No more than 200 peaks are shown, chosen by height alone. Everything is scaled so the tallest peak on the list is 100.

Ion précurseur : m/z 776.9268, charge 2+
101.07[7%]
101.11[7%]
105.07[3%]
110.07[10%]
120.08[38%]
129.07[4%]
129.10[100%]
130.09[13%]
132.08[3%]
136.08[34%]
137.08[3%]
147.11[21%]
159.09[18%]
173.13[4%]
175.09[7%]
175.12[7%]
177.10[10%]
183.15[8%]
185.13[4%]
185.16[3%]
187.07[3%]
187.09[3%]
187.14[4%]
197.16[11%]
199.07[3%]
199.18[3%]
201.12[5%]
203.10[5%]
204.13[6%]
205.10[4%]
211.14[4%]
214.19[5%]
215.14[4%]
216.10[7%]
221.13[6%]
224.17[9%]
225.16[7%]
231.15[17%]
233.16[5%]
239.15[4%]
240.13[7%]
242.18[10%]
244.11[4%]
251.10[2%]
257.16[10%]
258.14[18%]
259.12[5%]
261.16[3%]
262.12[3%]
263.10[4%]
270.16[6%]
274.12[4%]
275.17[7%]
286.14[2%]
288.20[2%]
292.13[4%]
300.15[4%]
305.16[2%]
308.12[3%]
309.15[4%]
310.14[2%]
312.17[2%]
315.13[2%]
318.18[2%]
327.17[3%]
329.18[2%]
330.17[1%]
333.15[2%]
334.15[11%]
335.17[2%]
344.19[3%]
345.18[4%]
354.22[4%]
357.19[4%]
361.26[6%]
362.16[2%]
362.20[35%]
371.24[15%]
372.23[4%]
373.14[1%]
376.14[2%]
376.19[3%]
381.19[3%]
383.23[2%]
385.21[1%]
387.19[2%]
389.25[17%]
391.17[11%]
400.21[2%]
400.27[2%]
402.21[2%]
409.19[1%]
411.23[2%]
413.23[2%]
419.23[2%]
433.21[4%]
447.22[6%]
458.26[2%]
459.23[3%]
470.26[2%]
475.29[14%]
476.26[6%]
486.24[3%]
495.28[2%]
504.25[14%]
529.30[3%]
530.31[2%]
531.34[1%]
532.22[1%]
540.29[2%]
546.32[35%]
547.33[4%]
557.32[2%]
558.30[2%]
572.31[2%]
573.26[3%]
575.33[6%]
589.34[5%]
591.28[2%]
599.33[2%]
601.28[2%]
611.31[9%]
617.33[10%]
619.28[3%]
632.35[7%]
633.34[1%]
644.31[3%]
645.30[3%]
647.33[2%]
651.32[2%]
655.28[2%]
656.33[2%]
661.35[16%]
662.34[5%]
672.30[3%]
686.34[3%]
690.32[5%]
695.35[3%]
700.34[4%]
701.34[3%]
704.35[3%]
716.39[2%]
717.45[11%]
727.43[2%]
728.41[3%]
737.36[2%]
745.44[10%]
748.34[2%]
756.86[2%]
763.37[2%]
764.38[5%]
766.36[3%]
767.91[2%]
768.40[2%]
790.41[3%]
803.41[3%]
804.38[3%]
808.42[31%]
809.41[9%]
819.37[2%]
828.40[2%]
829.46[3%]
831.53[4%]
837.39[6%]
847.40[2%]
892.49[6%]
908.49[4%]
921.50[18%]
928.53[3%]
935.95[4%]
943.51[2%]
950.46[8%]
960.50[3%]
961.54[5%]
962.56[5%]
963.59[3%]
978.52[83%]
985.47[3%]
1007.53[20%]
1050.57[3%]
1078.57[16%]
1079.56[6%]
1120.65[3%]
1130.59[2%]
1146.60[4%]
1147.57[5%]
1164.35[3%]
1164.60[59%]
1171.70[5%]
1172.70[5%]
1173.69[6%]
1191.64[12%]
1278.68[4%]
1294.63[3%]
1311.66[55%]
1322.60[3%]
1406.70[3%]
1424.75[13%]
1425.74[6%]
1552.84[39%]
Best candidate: KLFWGIFDALSQK
Confidence: very strong, 99%
Runners-up: none found
PTMs: none | Precursor mass error: -3.8 ppm | Protein match: Ryanodine receptor 2 (Ryr2, E9Q401) | Location: 2642-2654 | Taxon: Mus musculus
Fragment assignments:
101.07 → immonium Q
101.11 → a1
120.08 → immonium F
129.10 → y1-H2O
130.09 → y1-NH3
147.11 → y1
159.09 → immonium W
173.13 → int. LS-CO
185.13 → int. AL
187.07 → int. DA
201.12 → int. LS
214.19 → a2
216.10 → int. SQ
224.17 → b2-H2O
225.16 → b2-NH3
233.16 → int. LF-CO
242.18 → b2
244.11 → int. WG
257.16 → y2-H2O
258.14 → y2-NH3
261.16 → int. LF
263.10 → int. FD
275.17 → y2
300.15 → int. DAL
318.18 → int. GIF
329.18 → int. LSQ
334.15 → int. FW
344.19 → y3-H2O
345.18 → y3-NH3
361.26 → a3
362.20 → y3
371.24 → b3-H2O
372.23 → b3-NH3
376.19 → int. IFD
389.25 → b3
391.17 → int. FWG
433.21 → int. GIFD
447.22 → int. IFDA
475.29 → y4
546.32 → y5
547.33 → a4
557.32 → b4-H2O
575.33 → b4
632.35 → b5
647.33 → y11-H2O^2
656.33 → y11^2
661.35 → y6
717.45 → a6
727.43 → b6-H2O
728.41 → b6-NH3
745.44 → b6
790.41 → y7-H2O
808.42 → y7
921.50 → y8
960.50 → y9-H2O
978.52 → y9
1007.53 → b8
1050.57 → a9
1078.57 → b9
1147.57 → y10-NH3
1164.60 → y10
1278.68 → b11
1311.66 → y11
1424.75 → y12
1552.84 → precursor

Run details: Origin (species): Mus musculus. Experimental condition: material: heart. Cleaved with trypsin. MS instrument: Q Exactive.